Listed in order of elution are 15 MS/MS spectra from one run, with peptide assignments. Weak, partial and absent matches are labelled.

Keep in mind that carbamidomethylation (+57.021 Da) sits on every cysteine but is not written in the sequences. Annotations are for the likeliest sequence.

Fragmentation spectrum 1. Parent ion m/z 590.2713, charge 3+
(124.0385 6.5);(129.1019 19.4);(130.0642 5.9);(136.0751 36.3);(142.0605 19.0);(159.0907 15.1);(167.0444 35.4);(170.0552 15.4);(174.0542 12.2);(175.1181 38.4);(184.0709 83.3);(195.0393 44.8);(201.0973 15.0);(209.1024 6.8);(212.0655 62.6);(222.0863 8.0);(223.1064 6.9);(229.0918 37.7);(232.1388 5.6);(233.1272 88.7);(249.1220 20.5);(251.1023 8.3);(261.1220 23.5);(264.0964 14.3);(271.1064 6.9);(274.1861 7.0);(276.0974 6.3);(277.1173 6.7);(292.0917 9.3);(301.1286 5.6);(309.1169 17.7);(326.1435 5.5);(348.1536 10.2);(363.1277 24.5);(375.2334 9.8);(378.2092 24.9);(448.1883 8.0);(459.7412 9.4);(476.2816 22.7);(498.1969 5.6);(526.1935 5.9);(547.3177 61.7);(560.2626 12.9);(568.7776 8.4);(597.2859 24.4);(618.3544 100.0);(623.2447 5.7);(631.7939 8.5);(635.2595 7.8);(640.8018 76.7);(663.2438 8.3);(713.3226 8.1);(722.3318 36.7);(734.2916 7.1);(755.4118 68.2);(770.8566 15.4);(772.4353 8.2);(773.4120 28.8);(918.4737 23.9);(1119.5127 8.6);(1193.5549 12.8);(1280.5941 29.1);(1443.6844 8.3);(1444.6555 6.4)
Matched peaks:
mz,ion
136.0751,imm(Y)
159.0907,imm(W)
175.1181,y1
201.0973,a2
209.1024,internal-HA
212.0655,b2-NH3
223.1064,internal-YS-CO
229.0918,b2
233.1272,internal-PY-CO
251.1023,internal-YS
261.1220,internal-PY
274.1861,y2
276.0974,internal-GW[Dioxidation]
301.1286,internal-YH
309.1169,b3-NH3
326.1435,b3
348.1536,internal-PYS
363.1277,internal-SGW[Dioxidation]
375.2334,y3
378.2092,y7^2+
459.7412,y8^2+
476.2816,y4
526.1935,internal-YSGW[Dioxidation]
547.3177,y5
560.2626,y9-NH3^2+
568.7776,y9^2+
597.2859,y10^2+
618.3544,y6
623.2447,internal-PYSGW[Dioxidation]
631.7939,y11-H2O^2+
640.8018,y11^2+
713.3226,y12-H2O^2+
722.3318,y12^2+
755.4118,y7
770.8566,y13^2+
918.4737,y8
1119.5127,y9-NH3
1193.5549,y10
1280.5941,y11
Shortlist: {"NNPYSGW[Dioxidation]YHAATTVR": "highly likely, 90%"}
Theoretical neutral mass: 1767.7965 Da
Precursor error: -2.5 ppm
Protein's organism: Nitrospira moscoviensis
Order not fixed by the main ion series: none

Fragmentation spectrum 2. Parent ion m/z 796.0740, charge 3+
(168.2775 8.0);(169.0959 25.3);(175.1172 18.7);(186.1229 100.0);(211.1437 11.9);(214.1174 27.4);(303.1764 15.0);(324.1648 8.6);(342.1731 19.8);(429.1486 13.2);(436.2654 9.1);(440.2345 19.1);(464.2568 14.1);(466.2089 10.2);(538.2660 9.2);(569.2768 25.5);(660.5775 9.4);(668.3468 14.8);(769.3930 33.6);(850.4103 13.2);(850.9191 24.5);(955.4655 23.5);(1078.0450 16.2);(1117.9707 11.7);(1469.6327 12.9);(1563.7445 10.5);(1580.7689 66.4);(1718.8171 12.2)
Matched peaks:
mz,ion
175.1172,y1
186.1229,a2
214.1174,b2
303.1764,y3
324.1648,b3-H2O
342.1731,b3
440.2345,y4
538.2660,b6-NH3
569.2768,y5
668.3468,y6
769.3930,y7
850.4103,y15-H2O^2+
850.9191,b16-NH3^2+
955.4655,y8
1078.0450,y20-NH3^2+
1563.7445,y14-NH3
1580.7689,y14
Shortlist: {"NVQAAALHPETGQLWTVEHGAR at M+1": "highly likely, 90%"}
Theoretical neutral mass: 2384.1985 Da
Protein's organism: Nitrospira moscoviensis
Order not fixed by the main ion series: N1-V2, A4-H8, P9-L14, G20-A21

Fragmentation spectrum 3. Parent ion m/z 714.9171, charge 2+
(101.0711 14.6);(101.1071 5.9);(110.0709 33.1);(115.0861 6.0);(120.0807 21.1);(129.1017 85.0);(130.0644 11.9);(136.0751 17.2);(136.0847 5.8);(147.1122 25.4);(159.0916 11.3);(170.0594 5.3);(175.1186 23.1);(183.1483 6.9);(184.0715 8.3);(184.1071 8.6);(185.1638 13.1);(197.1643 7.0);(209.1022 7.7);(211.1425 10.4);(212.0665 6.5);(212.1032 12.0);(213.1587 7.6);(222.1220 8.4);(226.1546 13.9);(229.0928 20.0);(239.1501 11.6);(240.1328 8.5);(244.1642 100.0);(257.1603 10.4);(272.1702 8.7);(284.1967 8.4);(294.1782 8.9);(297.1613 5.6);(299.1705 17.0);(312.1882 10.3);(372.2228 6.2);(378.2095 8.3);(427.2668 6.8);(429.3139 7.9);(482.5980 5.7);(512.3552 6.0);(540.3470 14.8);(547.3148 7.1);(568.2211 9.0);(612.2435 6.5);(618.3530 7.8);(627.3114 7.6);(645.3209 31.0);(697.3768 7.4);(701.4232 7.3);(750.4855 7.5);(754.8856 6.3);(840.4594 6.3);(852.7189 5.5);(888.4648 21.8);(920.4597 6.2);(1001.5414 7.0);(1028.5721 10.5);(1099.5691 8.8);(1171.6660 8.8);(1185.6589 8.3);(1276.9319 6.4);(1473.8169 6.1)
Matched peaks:
mz,ion
101.0711,imm(Q)
101.1071,a1
120.0807,imm(F)
129.1017,y1-H2O
147.1122,y1
226.1546,y2-H2O
239.1501,b2-H2O
240.1328,b2-NH3
244.1642,y2
257.1603,b2
284.1967,internal-GIL
294.1782,internal-PLT-H2O
299.1705,internal-QGI
312.1882,internal-PLT
427.2668,b4
512.3552,a5
540.3470,b5
645.3209,internal-PLTFAD
750.4855,b7
1171.6660,y11
Shortlist: {"KQGILPLTFADPK at M+1": "almost certain, 99%"}
Theoretical neutral mass: 1426.8184 Da
Protein's organism: Nitrospira moscoviensis
Order not fixed by the main ion series: K1-Q2, G3-I4, P6-L7, T8-D11

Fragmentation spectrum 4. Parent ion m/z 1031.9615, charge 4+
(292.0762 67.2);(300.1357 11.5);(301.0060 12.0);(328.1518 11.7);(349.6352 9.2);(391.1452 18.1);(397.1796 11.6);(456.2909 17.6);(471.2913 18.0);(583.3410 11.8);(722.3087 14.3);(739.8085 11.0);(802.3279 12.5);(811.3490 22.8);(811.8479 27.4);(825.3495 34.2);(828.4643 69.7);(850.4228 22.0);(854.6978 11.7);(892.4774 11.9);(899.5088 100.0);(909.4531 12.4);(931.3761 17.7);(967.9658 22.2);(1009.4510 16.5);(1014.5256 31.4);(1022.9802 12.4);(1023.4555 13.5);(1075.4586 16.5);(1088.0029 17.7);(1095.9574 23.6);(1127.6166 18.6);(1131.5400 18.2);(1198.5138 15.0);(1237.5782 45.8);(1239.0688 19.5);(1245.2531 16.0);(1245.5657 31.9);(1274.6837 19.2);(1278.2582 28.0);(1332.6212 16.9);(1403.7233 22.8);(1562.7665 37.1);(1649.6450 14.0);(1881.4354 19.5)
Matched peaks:
mz,ion
292.0762,b2
391.1452,b3
456.2909,y4
825.3495,b13^2+
828.4643,y8
850.4228,y15^2+
899.5088,y9
931.3761,b15^2+
1014.5256,y10
1022.9802,y18-NH3^2+
1075.4586,b26^3+
1127.6166,y11
1131.5400,y20^2+
1237.5782,y22^2+
1274.6837,y12
1332.6212,y24-H2O^2+
1562.7665,y14
Shortlist: {"MCVSCEHFRPHAHPDAEQPHHCQFLDAPFGAPALR at M+2": "highly likely, 90%"}
Theoretical neutral mass: 4121.8407 Da
Protein's organism: Nitrospira moscoviensis
Order not fixed by the main ion series: M1-C2, S4-H13, P14-D15, A16-H20, C22-Q23, P28-A31, P32-R35

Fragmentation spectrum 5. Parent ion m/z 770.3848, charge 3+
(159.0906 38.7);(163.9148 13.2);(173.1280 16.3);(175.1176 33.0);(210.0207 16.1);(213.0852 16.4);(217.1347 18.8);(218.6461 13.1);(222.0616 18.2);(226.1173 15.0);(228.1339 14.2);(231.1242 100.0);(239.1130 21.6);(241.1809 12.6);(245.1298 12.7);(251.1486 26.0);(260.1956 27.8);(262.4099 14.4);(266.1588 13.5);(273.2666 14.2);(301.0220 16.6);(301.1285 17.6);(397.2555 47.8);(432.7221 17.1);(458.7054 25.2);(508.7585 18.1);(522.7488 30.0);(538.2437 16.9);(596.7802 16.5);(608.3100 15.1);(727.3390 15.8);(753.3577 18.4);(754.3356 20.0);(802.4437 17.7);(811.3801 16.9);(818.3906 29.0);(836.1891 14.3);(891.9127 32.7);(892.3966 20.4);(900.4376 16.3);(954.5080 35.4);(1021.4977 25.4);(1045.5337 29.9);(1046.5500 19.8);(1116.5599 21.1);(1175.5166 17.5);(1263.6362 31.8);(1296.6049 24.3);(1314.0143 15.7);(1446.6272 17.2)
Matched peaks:
mz,ion
159.0906,imm(W)
260.1956,y2
266.1588,b2
397.2555,y3
522.7488,b9^2+
753.3577,b6
802.4437,y6
1021.4977,y17^2+
1045.5337,y8
1116.5599,y9
1263.6362,y10
Shortlist: {"KHWDVSGPHFAGWELYHLK at M+2": "highly likely, 90%"}
Theoretical neutral mass: 2306.1385 Da
Protein's organism: Nitrospira moscoviensis
Order not fixed by the main ion series: K1-H2, W3-S6, G7-H9, G12-W13, E14-Y16, L18-K19

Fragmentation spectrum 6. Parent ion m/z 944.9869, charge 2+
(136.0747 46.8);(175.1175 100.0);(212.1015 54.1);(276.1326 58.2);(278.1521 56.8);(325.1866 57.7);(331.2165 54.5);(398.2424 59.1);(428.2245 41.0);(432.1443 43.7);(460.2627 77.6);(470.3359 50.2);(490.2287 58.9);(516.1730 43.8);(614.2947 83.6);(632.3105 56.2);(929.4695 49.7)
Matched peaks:
mz,ion
175.1175,y1
276.1326,b3
331.2165,y2
460.2627,y3
614.2947,y5-H2O
632.3105,y5
929.4695,b10
Shortlist: {"FAGVGNIAAQVLN[Deamidated]GDERR at M+1": "more likely than not, 65%"}

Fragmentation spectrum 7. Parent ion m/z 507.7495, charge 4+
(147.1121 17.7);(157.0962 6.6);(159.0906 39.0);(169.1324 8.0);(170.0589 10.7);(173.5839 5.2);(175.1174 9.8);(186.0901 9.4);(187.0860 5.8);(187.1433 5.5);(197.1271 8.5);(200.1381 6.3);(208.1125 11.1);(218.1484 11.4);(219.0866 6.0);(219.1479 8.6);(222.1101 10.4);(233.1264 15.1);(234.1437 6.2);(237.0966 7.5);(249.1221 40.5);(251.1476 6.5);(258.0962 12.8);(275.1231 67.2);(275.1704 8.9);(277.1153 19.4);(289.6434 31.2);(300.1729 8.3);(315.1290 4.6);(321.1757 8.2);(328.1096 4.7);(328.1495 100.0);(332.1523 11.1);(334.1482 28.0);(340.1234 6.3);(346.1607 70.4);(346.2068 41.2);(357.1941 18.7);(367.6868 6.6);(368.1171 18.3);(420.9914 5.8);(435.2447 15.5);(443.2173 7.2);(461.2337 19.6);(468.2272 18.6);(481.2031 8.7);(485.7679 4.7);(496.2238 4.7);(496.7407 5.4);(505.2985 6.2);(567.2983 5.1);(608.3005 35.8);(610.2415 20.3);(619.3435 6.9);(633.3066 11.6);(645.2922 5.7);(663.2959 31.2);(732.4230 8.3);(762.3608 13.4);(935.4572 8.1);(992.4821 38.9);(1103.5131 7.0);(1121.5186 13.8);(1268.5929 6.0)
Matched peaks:
mz,ion
147.1121,y1
159.0906,imm(W)
234.1437,y2
321.1757,y3
340.1234,a3
368.1171,b3
435.2447,y8^2+
481.2031,b4
485.7679,y9^2+
505.2985,y5
567.2983,y10^2+
610.2415,b5
619.3435,y6
732.4230,y7
Shortlist: {"N[Deamidated]DHIEVWYTHLNLASSK": "highly likely, 95%"}
Theoretical neutral mass: 2026.9749 Da
Precursor error: -2.9 ppm
Protein's organism: Nitrospira moscoviensis
Order not fixed by the main ion series: N1-H3, V6-W7, L13-A14

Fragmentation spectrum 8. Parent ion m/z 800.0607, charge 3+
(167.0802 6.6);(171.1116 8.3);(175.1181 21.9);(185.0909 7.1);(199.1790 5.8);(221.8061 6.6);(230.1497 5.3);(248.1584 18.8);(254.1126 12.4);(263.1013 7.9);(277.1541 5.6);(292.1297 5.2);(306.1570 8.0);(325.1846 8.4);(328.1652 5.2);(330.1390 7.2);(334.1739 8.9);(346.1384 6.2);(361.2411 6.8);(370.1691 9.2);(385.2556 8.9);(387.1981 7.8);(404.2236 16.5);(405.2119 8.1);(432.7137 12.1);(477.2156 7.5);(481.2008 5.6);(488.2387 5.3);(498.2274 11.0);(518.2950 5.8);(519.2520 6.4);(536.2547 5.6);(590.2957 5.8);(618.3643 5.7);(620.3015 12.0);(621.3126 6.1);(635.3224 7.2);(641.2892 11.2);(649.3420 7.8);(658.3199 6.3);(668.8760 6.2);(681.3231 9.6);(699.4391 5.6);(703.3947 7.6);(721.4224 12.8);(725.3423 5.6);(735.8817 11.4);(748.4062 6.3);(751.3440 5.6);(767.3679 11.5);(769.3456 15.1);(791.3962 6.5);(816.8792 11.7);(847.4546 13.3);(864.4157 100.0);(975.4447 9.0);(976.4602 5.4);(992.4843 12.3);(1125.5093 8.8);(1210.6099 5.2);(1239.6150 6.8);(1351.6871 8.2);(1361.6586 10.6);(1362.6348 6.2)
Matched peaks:
mz,ion
167.0802,internal-PS-H2O
171.1116,b2
175.1181,y1
185.0909,internal-PS
277.1541,internal-YL
334.1739,internal-GYL
370.1691,internal-PSGQ
387.1981,y3-NH3
404.2236,y3
432.7137,y7^2+
488.2387,y8-NH3^2+
498.2274,internal-PSGQQ
519.2520,y4
620.3015,y5
681.3231,y12^2+
767.3679,y6
816.8792,y15^2+
864.4157,y7
975.4447,y8-NH3
992.4843,y8
1361.6586,y12
Shortlist: {"VAM[Oxidation]GYLLPSSPSGQQPFTDQTR at M+2": "more likely than not, 75%", "VAMGYLLP[Oxidation]SSPSGQQPFTDQTR at M+2": "less likely, 10%"}
The peaks do not settle the modification site.
Protein's organism: Nitrospira moscoviensis

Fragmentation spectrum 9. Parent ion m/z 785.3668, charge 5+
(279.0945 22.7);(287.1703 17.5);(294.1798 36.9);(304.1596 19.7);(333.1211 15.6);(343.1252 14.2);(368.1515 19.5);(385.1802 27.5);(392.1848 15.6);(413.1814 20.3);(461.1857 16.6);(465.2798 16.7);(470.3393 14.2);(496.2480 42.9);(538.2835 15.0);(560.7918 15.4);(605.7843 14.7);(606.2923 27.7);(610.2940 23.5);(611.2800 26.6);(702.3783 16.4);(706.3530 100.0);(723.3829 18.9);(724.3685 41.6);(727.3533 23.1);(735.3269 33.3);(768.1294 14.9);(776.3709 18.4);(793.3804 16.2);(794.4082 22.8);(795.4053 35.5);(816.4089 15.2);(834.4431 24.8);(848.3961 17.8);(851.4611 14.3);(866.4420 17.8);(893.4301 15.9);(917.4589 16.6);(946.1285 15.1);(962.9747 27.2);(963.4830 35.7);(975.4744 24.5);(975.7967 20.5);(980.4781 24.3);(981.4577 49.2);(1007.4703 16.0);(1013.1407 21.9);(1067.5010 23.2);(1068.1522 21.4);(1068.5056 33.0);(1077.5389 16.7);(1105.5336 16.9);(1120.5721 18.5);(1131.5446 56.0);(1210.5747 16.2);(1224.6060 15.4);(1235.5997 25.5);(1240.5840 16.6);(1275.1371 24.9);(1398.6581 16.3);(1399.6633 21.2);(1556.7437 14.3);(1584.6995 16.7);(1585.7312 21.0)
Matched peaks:
mz,ion
287.1703,internal-TGK
294.1798,y2
333.1211,internal-SNM
413.1814,internal-PWE
461.1857,b5
560.7918,y9^2+
706.3530,y5
816.4089,y20^3+
834.4431,y6
848.3961,y13-NH3^2+
1013.1407,y26^3+
1067.5010,y27^3+
1120.5721,y9
1131.5446,y18^2+
1235.5997,y10
1398.6581,y11
1399.6633,y11 M+1
Shortlist: {"GASNMFLYDSSAETGKPLTTHQWYDGTQKPWEFK at M+2": "highly likely, 85%"}
Theoretical neutral mass: 3919.8152 Da
Protein's organism: Nitrospira moscoviensis
Order not fixed by the main ion series: G1-M5, F6-L7, D9-T14, G15-K16, P17-W23, G26-Q28, P30-E32, F33-K34

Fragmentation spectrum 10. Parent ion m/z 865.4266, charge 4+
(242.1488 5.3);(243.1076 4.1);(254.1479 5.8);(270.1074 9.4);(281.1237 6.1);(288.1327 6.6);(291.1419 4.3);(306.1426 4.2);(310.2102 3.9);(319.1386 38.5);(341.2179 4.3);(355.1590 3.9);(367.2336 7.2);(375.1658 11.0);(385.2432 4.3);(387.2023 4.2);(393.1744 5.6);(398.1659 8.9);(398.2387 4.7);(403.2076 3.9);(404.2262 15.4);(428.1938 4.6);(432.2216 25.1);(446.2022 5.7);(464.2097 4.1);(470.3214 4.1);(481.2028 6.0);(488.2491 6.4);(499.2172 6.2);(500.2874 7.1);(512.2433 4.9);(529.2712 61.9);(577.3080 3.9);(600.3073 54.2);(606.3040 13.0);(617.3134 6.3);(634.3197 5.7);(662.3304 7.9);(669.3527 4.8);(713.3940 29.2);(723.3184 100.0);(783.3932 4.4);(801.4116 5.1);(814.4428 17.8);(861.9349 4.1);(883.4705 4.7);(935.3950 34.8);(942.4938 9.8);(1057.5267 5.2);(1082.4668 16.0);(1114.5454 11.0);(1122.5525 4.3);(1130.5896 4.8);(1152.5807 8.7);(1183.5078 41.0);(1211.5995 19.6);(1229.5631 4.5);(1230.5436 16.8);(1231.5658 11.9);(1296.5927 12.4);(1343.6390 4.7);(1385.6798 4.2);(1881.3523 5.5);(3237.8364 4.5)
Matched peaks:
mz,ion
242.1488,internal-AIG
243.1076,internal-GAN
270.1074,internal-PGD
288.1327,b3-H2O
306.1426,b3
355.1590,internal-PGAE
375.1658,b4-H2O
393.1744,b4
398.1659,internal-PGDQ
432.2216,y4
446.2022,b5-H2O
464.2097,b5
488.2491,internal-FDPK
499.2172,internal-PGDQT
512.2433,y5-NH3
529.2712,y5
577.3080,b6
600.3073,y6
606.3040,y12^2+
634.3197,b7
713.3940,y7
814.4428,y8
942.4938,y9
1057.5267,y10
1114.5454,y11
1211.5995,y12
Shortlist: {"ASFSAIGLAFDPKDSLGANVGNNPGDQTIAPGAER at M+1": "more likely than not, 80%"}

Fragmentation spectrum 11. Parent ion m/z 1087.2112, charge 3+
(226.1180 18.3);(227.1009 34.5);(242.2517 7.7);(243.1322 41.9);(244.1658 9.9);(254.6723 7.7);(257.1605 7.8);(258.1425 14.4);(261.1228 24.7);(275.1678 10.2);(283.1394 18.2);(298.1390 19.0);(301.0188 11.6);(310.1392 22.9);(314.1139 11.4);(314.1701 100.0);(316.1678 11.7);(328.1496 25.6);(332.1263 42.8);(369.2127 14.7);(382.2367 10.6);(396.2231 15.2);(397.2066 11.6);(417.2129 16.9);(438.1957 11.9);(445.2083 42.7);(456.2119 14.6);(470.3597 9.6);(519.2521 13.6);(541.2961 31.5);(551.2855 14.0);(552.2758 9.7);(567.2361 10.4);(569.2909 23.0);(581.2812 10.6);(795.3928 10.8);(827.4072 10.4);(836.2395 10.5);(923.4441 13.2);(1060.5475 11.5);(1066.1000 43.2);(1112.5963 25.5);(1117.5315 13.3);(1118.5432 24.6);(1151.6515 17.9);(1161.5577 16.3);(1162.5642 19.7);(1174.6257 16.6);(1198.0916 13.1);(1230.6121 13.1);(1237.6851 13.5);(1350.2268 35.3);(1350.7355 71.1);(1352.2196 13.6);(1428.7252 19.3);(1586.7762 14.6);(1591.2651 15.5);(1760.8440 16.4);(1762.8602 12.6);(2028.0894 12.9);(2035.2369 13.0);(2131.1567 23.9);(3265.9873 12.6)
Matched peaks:
mz,ion
519.2521,y4
795.3928,y6
923.4441,y7
1117.5315,y9
1118.5432,y9 M+1
1230.6121,y10
1760.8440,y15
Shortlist: {"LGLLDPQM[Oxidation]IQGVSEPSAFQIGHQYLTENR at M+2": "about even, 60%"}

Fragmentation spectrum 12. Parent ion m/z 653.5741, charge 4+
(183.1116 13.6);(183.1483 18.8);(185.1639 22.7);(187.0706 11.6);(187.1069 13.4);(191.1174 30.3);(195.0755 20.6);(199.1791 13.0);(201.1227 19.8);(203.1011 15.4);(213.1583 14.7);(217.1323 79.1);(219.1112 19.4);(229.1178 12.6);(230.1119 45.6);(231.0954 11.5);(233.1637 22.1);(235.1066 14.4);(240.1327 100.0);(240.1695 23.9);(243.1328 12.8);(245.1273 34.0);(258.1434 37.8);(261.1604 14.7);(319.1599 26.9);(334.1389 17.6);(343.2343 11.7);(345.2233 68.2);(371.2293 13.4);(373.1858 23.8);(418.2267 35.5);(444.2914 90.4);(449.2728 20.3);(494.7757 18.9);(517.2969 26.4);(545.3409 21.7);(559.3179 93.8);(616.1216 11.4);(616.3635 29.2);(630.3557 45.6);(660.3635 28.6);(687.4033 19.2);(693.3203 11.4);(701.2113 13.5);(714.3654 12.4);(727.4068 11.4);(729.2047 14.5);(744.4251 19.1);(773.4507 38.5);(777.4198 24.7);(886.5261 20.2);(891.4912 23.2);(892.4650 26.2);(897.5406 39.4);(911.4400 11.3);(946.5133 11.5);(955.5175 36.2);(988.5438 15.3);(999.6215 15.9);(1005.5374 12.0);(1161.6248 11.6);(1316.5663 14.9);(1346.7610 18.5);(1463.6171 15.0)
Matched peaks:
mz,ion
240.1327,b3-H2O
258.1434,b3
334.1389,internal-FAD
343.2343,a4
345.2233,y3
371.2293,b4
444.2914,y4
559.3179,y5
630.3557,y6
714.3654,y13^2+
777.4198,y7
1005.5374,y9
1161.6248,y11
Shortlist: {"GTVIFADGSTYAHEGVLDFADVGLR at M+1": "highly likely, 90%"}
Theoretical neutral mass: 2609.2762 Da
Protein's organism: Nitrospira moscoviensis
Order not fixed by the main ion series: G1-V3, F5-A12, H13-E14, G15-V16, L17-D18, G23-R25

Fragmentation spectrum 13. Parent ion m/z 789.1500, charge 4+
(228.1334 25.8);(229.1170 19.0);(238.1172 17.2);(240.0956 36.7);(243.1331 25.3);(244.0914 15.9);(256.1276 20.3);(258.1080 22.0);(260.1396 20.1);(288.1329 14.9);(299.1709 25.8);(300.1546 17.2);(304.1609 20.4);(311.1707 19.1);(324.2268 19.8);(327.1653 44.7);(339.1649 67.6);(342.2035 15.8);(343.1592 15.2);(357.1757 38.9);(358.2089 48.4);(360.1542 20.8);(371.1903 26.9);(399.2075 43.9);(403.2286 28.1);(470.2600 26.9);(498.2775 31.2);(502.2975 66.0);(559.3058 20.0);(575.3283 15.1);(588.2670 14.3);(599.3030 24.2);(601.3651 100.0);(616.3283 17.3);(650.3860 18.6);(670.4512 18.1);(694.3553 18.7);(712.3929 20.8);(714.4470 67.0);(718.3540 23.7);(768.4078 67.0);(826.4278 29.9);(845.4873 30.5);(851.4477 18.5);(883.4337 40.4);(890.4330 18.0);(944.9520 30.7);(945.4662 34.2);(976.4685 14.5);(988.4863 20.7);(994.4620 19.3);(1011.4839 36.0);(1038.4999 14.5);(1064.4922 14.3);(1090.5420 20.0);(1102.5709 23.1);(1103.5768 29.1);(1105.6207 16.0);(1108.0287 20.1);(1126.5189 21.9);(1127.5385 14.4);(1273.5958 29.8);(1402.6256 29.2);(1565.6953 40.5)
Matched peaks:
mz,ion
238.1172,internal-PTG-H2O
240.0956,b2-H2O
256.1276,internal-PTG
258.1080,b2
324.2268,internal-PLL
327.1653,internal-PTGA
339.1649,b3-H2O
342.2035,internal-VLE
357.1757,b3
399.2075,y3
470.2600,b4
498.2775,y4
599.3030,b5
616.3283,internal-PLLYE
694.3553,y6-NH3
712.3929,b6
768.4078,y7
826.4278,b7
883.4337,y8
944.9520,y16^2+
994.4620,y9-NH3
1011.4839,y9
1108.0287,y20^2+
1126.5189,y10
1273.5958,y11
1402.6256,y12
1565.6953,y13
Shortlist: {"EQVLELNIPTGAPLLYEFDQN[Deamidated]GNVVSHR": "almost certain, 99%"}
Theoretical neutral mass: 3152.5778 Da
Precursor error: -2.2 ppm
Protein's organism: Nitrospira moscoviensis
Order not fixed by the main ion series: E1-Q2, P9-A12, P13-L15, G22-V24, S26-R28

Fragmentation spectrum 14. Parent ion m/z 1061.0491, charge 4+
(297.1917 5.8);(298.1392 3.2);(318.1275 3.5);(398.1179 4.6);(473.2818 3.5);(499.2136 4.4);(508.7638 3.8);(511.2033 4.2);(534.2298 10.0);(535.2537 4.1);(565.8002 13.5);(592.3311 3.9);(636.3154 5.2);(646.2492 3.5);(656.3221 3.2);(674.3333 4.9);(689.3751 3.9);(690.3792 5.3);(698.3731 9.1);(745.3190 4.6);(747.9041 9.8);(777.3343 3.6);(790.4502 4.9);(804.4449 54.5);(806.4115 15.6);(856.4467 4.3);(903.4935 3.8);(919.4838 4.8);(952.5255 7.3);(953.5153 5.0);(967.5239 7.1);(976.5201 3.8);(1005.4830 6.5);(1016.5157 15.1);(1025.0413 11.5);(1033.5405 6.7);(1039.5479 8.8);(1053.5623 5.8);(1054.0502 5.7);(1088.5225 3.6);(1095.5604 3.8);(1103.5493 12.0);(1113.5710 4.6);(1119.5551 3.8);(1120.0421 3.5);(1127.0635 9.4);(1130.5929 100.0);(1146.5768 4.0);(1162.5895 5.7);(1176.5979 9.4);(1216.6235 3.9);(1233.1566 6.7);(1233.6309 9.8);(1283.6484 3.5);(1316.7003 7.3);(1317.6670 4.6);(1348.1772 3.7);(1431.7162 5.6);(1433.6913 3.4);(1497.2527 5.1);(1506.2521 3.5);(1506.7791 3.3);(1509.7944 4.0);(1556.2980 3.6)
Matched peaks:
mz,ion
499.2136,internal-PTQDG
508.7638,y11-NH3^2+
534.2298,b4
565.8002,y12^2+
592.3311,b10^2+
636.3154,y6
646.2492,internal-PTQDGM[Oxidation]
698.3731,b12^2+
747.9041,b13^2+
804.4449,b14^2+
806.4115,y8
903.4935,b16^2+
967.5239,b17^2+
976.5201,y10
1016.5157,y11-NH3
1025.0413,b18^2+
1033.5405,y11
1113.5710,y12-NH3
1127.0635,b20^2+
1130.5929,y12
1176.5979,b21^2+
1233.1566,b22^2+
1283.6484,b23^2+
1316.7003,y14
1348.1772,b24^2+
1431.7162,y15
1497.2527,b27-NH3^2+
Shortlist: {"FRDDLPAVIRPDVIPTQDGM[Oxidation]VITELDSVPGGIGLTAAMSR at M+2": "almost certain, 99%"}
Theoretical neutral mass: 4238.1715 Da
Protein's organism: Nitrospira moscoviensis
Order not fixed by the main ion series: F1-D4, L5-R10, P11-D12, P15-T16, G19-M20, S27-V28, G31-I32, G33-L34, T35-R40

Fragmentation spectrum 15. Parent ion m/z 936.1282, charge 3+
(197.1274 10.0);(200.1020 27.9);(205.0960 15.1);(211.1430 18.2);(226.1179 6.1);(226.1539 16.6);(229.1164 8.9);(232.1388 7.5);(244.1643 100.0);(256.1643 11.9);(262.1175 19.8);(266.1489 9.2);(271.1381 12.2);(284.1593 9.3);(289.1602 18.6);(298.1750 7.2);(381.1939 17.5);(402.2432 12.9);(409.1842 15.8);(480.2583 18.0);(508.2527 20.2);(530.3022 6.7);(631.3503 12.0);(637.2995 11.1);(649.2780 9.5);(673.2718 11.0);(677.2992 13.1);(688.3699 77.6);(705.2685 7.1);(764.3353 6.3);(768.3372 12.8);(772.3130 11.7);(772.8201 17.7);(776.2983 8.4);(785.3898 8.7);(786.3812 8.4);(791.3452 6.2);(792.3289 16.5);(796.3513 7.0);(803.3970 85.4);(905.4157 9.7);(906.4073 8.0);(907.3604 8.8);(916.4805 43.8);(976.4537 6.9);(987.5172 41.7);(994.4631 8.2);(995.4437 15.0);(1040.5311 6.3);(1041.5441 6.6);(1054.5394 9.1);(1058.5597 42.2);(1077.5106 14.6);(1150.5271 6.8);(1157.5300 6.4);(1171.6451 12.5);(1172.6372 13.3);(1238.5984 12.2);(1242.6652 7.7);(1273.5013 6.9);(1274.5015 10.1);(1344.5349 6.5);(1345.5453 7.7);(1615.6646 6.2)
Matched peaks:
mz,ion
211.1430,b2
226.1539,y2-H2O
244.1643,y2
298.1750,b3
764.3353,y6
1054.5394,b11
1150.5271,y9-NH3
1238.5984,y10
Shortlist: {"IPSPVSVSESALDDAVAQFKEEFDPK at M+1": "about even, 60%"}

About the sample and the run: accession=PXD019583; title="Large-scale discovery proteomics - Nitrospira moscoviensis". In terms of species, the sample is from Nitrospira moscoviensis. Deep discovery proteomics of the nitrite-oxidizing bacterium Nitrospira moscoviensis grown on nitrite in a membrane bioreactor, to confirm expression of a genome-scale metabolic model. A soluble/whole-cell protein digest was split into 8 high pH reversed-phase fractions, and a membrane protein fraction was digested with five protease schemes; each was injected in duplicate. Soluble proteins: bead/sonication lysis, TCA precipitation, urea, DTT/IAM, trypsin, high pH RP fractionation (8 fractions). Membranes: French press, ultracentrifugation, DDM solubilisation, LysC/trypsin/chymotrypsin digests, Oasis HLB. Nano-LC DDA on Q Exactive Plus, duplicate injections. Experimental condition: run type: fraction series; strain: M-1; genome: NZ_CP011801.1; material: cells; medium: NOB mineral salts medium with nitrite; setting: membrane bioreactor, steady state; extract: soluble protein fraction, high pH reversed-phase fractionated; fraction: high pH fraction 6. Proteolytic enzyme: trypsin.